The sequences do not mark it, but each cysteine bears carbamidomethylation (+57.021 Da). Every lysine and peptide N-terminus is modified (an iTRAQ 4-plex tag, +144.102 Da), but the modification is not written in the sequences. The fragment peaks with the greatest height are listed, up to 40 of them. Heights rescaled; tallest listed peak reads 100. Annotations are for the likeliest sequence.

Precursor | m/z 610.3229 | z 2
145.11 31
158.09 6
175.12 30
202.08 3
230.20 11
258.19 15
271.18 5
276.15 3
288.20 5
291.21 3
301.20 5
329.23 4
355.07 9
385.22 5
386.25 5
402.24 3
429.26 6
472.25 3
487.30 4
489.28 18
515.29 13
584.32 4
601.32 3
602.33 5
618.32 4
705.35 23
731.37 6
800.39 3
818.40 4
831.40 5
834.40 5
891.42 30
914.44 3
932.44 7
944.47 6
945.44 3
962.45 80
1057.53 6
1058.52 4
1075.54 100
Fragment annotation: 175.12 y(1)+, 288.20 y(2)+, 402.24 y(3)+, 489.28 y(4)+, 618.32 y(5)+, 705.35 y(6)+, 834.40 y(7)+, 891.42 y(8)+, 962.45 y(9)+, 258.19 b(1)+, 329.23 b(2)+, 386.25 b(3)+, 515.29 b(4)+, 602.33 b(5)+, 731.37 b(6)+, 818.40 b(7)+, 932.44 b(8)+, 158.09 y(1)-NH3+, 271.18 y(2)-NH3+, 385.22 y(3)-NH3+, 472.25 y(4)-NH3+, 945.44 y(9)-NH3+, 584.32 b(5)-H2O+, 800.39 b(7)-H2O+, 914.44 b(8)-H2O+, 230.20 a(1)+, 487.30 a(4)+, 601.32 precursor-H2O++, 202.08 int SN, 145.11 intact tag
Candidates:
1) LAGESESNLR, firm, 99%
Mods: only the fixed ones; Formula: C47[13C]3H86N15[15N]O19; Theoretical neutral mass: 1218.6326 Da; Error: -1.1 ppm; Matched intensity: 70%; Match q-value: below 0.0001; Source protein: Transitional endoplasmic reticulum ATPase (Vcp, Q01853); Location: 278-287; Taxon: Mus musculus

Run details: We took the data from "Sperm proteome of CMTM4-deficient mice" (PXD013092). The biological material was derived from Mus musculus. Sample details: material: sperm; itraq mix: Cmtm4 knockout and wild type. Proteins were subjected to digestion with trypsin. Instrument used: Q Exactive.